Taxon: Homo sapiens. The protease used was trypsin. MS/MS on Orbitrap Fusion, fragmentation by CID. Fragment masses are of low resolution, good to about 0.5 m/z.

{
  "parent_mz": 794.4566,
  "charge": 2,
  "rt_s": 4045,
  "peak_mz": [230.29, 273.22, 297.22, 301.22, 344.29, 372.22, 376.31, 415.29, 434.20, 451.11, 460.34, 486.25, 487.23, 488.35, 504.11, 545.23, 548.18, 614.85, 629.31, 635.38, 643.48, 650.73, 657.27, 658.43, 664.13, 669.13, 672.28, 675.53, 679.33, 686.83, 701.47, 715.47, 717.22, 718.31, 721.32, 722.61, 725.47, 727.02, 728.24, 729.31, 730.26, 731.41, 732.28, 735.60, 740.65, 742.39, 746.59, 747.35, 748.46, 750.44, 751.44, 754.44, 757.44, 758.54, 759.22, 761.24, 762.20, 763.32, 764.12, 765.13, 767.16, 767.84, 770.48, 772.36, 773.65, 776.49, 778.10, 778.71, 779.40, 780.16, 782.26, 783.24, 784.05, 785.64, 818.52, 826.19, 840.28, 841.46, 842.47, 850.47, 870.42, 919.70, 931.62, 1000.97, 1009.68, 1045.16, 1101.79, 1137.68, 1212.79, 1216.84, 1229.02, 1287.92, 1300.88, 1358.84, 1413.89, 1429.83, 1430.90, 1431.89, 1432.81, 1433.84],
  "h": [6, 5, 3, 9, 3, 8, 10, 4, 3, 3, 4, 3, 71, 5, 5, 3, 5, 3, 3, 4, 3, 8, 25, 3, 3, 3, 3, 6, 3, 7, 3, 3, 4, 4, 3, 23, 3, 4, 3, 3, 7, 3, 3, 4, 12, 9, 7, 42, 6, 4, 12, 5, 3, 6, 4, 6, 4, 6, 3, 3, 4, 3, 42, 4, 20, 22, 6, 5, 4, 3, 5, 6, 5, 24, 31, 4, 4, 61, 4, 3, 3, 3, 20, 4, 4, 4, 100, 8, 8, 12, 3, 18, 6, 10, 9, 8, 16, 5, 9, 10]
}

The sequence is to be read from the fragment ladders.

At charge 2+, a precursor m/z of 794.4566 gives a neutral mass of 1586.899 Da.

y ladder (C-terminus first), start = water + proton (19.018):
y(n) 747.35: +728.33 = a gap (residues unknown)
y(n) 818.52: +71.17 = A
y(n) 931.62: +113.10 = L/I
y(n) 1101.79: +170.17 = possibly A + V, or G + L/I (order not shown)
y(n) 1216.84: +115.05 = D
y(n) 1287.92: +71.08 = A
Remaining mass between the last y ion and MH+: 299.99 = A with the terminal +229.16

Stepping through the b ions from the N-terminus, beginning from a proton (1.007):
b1 301.22: +300.21 = A with the terminal +229.16
b2 372.22: +71.00 = A
b3 487.23: +115.01 = D
b(n) 657.27: +170.04 = possibly A + V, or G + L/I (order not shown)
b(n) 770.48: +113.21 = L/I
b(n) 841.46: +70.98 = A
b(n) 1009.68: +168.22 = possibly A + P (order not shown)
b(n) 1137.68: +128.00 = Q
b(n) 1300.88: +163.20 = Y
b(n) 1413.89: +113.01 = L/I
Gap from the last b ion to MH+ - H2O: 156.01 = R

These steps get as far as (+229.16)-AAD{170.04}LA{168.22}QYLR, leaving the gaps open. Read L as L or I.

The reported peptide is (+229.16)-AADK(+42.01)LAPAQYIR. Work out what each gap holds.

170.04 = K(+42.01) (calculated 170.106)
168.22 = PA (calculated 168.090)
The whole peptide comes to 1586.898 Da, against 1586.899 measured.

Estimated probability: 0.99
Fragment annotation: 747.35 [y6], 818.52 [y7 +A], 931.62 [y8 +L], 1101.79 [y9 +K(+42.01)], 1216.84 [y10 +D], 1287.92 [y11 +A], 301.22 [b1 +(+229.16)-A], 372.22 [b2 +A], 487.23 [b3 +D], 657.27 [b4 +K(+42.01)], 770.48 [b5 +L], 841.46 [b6 +A], 1009.68 [b8 +PA], 1137.68 [b9 +Q], 1300.88 [b10 +Y], 1413.89 [b11 +I], 273.22 [a1], 344.29 [a2], 742.39 [a5], 785.64 [precursor-H2O++], 488.35 [b3 M+1], 658.43 [b4 M+1], 748.46 [y6 M+1], 842.47 [b6 M+1]